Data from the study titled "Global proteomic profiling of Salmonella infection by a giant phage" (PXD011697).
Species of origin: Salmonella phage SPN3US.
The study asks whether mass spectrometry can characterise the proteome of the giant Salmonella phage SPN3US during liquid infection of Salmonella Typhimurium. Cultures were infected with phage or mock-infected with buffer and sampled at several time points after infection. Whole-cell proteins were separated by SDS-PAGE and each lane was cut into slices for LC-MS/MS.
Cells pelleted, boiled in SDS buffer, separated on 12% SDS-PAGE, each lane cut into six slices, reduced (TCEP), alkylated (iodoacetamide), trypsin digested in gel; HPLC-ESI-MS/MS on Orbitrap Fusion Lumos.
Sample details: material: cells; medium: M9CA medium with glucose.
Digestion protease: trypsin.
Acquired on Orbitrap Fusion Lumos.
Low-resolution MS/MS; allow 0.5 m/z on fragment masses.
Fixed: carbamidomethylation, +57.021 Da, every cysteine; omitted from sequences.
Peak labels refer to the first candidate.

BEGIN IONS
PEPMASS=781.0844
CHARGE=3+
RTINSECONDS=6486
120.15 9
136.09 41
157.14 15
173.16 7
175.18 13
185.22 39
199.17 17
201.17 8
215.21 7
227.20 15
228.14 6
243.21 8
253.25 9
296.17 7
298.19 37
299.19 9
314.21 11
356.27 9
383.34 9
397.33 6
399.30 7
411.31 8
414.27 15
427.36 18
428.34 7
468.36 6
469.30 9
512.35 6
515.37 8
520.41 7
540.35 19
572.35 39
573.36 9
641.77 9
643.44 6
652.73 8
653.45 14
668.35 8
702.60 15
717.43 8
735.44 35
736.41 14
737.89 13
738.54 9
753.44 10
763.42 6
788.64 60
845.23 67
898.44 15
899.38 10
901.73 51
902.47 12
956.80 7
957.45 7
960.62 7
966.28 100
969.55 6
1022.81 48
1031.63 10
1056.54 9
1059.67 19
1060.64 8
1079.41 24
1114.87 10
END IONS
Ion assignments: 175.18 y1+ +R | 414.27 y4+ +PAA | 515.37 y5+ +T | 572.35 y6+ +G | 735.44 y7+ +Y | 898.44 y8+ +Y | 969.55 y9+ +A | 1056.54 y10+ +S | 652.73 y12++ +PE[+21.9819] | 702.60 y13++ +V | 737.89 y14++ +A | 788.64 y15++ +T | 845.23 y16++ +I | 901.73 y17++ +L | 966.28 y18++ +E | 1022.81 y19++ +I | 1079.41 y20++ +L | 1114.87 y21++ +A | 185.22 b2+ +IA | 298.19 b3+ +L | 411.31 b4+ +I | 540.35 b5+ +E | 653.45 b6+ +L | 643.44 b12++ | 397.33 y4-NH3+ | 717.43 y7-H2O+ | 383.34 a4+ | 512.35 a5+ | 157.14 a2+ or y1-H2O+ | 136.09 Imm-Y | 573.36 y6+ iso1 | 736.41 y7+ iso1 | 899.38 y8+ iso1
Best candidate: IALIELITAVPESAYYGTPAAR, carrying a sodium ion in place of a proton (+21.982 Da) at an undetermined site
How sure: highly likely
Runners-up: none
Protein: Putative tail sheath protein (SPN3US_0256, G5DEZ9) | Organism: Salmonella phage | Measured neutral mass: 2340.231 Da